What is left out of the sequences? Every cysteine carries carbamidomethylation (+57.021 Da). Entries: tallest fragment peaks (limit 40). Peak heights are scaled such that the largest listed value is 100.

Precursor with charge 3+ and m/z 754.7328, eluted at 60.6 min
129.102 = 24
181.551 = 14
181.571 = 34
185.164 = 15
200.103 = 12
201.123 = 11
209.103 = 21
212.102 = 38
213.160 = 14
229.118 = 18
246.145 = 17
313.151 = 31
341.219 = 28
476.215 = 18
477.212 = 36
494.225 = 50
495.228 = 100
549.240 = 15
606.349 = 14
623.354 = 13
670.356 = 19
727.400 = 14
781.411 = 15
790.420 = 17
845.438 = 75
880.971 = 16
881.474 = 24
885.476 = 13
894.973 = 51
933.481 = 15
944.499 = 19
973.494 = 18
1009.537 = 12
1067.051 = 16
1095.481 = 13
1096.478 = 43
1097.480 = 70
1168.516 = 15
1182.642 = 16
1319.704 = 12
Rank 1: TRTVSPGSVSPIHGQGQVVENL
ID confidence: 90%
PTMs: none; Monoisotopic mass: 2261.1764 Da; Share of listed intensity explained: 23%; Bonds covered: 8 of 21; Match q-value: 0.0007; Order taken from the database: T1-V9, S10-I12, G14-G16, N21-L22
Matched peaks: {"246.145": "y2", "885.476": "b9", "1182.642": "b12", "1319.704": "b13", "781.411": "b16++", "845.438": "b17++", "894.973": "b18++", "944.499": "b19++", "229.118": "y2-NH3"}

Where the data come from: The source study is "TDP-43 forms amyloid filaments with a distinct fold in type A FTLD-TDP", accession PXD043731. Sample from Homo sapiens. Proteolysis: chymotrypsin. Spectra from Orbitrap Eclipse, fragmentation method HCD.